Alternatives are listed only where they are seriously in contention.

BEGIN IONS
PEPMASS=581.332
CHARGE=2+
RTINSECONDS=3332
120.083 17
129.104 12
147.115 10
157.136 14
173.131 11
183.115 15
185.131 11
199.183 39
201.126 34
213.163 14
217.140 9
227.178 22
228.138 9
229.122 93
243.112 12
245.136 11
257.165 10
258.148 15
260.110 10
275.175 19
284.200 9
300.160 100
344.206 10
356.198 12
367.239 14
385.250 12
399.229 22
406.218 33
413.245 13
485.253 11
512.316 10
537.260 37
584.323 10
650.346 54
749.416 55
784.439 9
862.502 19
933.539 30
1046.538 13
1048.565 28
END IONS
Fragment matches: b3 (300.16), b2 (229.12), y6 (749.42), y5 (650.35), y4 (537.26), a2 (201.13), y3 (406.22), y8 (933.54), y9 (1048.57), int. DALV (399.23), y2 (275.18), y7 (862.50), y2-NH3 (258.15), int. LV (213.16), int. AL-CO (157.14), b4 (413.25), y1-H2O (129.10), a4 (385.25), int. AL (185.13), int. IM (245.14), y2-H2O (257.17), int. MQ (260.11), b5 (512.32), y1 (147.12), int. VIM (344.21), int. IM-CO (217.14), int. ALV (284.20)
Suggested sequence: IDALVIMMQK [0.99]
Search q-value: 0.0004
Organism: Carnobacterium divergens
Measured neutral mass: 1160.649 Da
Order not shown by the fragments: none
Likely co-fragmented peptide: ILLNQIDFSLVNHSK (3+, m/z 581.00): b2 (227.18), y4 (485.25), y5 (584.32), y7 (784.44), y9 (1046.54)

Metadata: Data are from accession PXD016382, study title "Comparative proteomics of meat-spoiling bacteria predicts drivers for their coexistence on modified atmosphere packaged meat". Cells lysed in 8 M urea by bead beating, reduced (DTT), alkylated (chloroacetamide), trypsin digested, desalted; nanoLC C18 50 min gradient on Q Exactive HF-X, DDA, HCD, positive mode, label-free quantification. The sample: material: bacterial cells; medium: meat simulation medium; time: exponential growth phase. Proteins were cut into peptides with trypsin. Instrument: Q Exactive HF-X, HCD.